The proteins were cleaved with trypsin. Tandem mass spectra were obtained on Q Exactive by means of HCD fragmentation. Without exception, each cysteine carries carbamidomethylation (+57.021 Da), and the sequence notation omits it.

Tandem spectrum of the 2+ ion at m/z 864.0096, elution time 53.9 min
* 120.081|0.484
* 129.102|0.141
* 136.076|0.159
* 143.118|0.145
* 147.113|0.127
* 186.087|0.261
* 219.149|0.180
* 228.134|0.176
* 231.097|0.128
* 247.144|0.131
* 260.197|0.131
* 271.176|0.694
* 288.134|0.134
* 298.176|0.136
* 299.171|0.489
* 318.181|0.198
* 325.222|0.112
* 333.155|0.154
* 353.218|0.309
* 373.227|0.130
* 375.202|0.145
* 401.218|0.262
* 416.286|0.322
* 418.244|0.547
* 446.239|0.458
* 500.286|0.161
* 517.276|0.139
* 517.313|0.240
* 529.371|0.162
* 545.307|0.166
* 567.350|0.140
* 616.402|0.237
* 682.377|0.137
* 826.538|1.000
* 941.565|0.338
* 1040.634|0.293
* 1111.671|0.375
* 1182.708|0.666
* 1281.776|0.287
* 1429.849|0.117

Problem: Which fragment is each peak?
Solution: y1 +K = 147.11; y2 +L = 260.20; y4 +GV = 416.29; y5 +L = 529.37; y6 +S = 616.40; y8 +PL = 826.54; y9 +D = 941.57; y10 +V = 1040.63; y11 +A = 1111.67; y12 +A = 1182.71; y13 +V = 1281.78; b3 +AGG = 186.09; b4 +L = 299.17; b5 +F = 446.24; b6 +V = 545.31; y1-H2O = 129.10; a4 = 271.18; a5 = 418.24; a6 = 517.31; int. FV-CO = 219.15; int. GGL = 228.13; int. FV = 247.14; int. PLS = 298.18; int. GLF = 318.18; int. GGLF = 375.20; int. PLSLGV = 567.35; F immonium = 120.08

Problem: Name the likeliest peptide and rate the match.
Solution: AGGLFVAAVDPLSLGVLK, probability 0.99

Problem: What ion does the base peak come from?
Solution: The peak at m/z 826.538 belongs to y8, i.e. the last 8 residues (PLSLGVLK), charge 1+.

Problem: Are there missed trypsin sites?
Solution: None were missed.

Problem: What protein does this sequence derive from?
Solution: Probable glycine dehydrogenase (decarboxylating) subunit 1 (gcvPA, B5Y9D4, Coprothermobacter proteolyticus), residues 229 to 246.